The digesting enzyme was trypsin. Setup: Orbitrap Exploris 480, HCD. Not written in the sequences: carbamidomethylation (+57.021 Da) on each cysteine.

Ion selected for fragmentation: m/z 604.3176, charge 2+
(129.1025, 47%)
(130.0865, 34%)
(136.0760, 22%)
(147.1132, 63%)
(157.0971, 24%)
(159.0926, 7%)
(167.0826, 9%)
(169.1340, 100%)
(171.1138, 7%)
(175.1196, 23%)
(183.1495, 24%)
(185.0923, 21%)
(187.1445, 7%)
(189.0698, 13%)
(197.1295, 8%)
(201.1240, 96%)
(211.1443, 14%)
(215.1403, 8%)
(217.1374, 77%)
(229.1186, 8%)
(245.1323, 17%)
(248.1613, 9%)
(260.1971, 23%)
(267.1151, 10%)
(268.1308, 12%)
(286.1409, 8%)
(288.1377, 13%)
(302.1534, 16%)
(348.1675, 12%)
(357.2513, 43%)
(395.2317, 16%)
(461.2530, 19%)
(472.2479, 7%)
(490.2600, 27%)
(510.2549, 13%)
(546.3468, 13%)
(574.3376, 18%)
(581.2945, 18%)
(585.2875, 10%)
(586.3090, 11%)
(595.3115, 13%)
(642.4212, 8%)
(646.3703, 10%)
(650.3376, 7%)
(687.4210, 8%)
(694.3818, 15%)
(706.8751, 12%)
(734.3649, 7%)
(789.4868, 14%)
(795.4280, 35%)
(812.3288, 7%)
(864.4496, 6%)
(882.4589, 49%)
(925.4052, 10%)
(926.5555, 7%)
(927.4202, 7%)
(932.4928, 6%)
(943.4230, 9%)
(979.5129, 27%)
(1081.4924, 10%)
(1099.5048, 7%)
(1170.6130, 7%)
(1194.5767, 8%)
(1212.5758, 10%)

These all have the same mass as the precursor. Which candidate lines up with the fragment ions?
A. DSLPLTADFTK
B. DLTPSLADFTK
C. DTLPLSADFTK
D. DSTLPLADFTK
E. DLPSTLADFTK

Choice E, DLPSTLADFTK.

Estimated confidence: very strong, 99%
Peak identities: {"129.1025": "y1-H2O", "130.0865": "y1-NH3", "147.1132": "y1", "201.1240": "a2", "229.1186": "b2", "248.1613": "y2", "268.1308": "int. PST-H2O", "286.1409": "int. PST", "395.2317": "y3", "490.2600": "y9^2+", "510.2549": "y4", "581.2945": "y5", "585.2875": "int. PSTLAD", "595.3115": "parent-H2O^2+", "694.3818": "y6", "795.4280": "y7", "864.4496": "y8-H2O", "882.4589": "y8", "979.5129": "y9"}
Probably co-isolated: IMGVIEDEHFATLPIK/3 at m/z 604.99, with b2 245.1323, y2 260.1971, b3 302.1534, y3 357.2513, y6 642.4212, y7 789.4868, y10 1170.6130